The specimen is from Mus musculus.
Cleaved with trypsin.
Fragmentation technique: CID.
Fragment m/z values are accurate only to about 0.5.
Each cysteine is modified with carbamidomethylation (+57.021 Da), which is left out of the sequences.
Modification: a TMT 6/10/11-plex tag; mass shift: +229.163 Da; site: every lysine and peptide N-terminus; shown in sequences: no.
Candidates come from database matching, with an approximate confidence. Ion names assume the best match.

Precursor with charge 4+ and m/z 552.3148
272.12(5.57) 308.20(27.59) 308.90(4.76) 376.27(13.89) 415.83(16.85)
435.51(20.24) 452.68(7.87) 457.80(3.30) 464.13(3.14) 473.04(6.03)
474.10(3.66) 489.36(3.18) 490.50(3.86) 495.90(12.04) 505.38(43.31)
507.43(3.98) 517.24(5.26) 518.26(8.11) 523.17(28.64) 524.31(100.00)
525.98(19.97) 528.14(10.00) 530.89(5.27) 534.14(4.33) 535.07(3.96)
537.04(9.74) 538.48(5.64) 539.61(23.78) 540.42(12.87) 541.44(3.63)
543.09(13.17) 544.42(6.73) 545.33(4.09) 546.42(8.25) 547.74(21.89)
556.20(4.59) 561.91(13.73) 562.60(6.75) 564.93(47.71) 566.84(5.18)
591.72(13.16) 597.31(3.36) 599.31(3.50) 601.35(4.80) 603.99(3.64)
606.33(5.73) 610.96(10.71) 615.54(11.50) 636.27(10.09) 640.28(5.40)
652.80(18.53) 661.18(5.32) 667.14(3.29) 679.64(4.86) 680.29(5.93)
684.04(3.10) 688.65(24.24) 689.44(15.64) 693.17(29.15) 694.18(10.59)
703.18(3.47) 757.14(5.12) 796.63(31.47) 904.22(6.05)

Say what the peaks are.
[(376.27, "y1 +K"), (523.17, "y2 +F"), (636.27, "y3 +L"), (693.17, "y4 +G"), (415.83, "y5^2 +H"), (539.61, "y7^2 +TF"), (796.63, "y12^2"), (308.20, "b3^2 +RND"), (564.93, "b8^2"), (615.54, "b9^2 +T"), (688.65, "b10^2 +F"), (505.38, "b11^3 +H"), (524.31, "b12^3 +G"), (547.74, "precursor-H2O^4"), (694.18, "y4 iso1")]

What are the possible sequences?
1. RNDSVIVDTFHGLFK (prob. 0.99)

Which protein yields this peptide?
Ubiquitin carboxyl-terminal hydrolase 11 (Usp11, Q99K46), residues 397 to 411 (not unique: other genes encoding it, 1).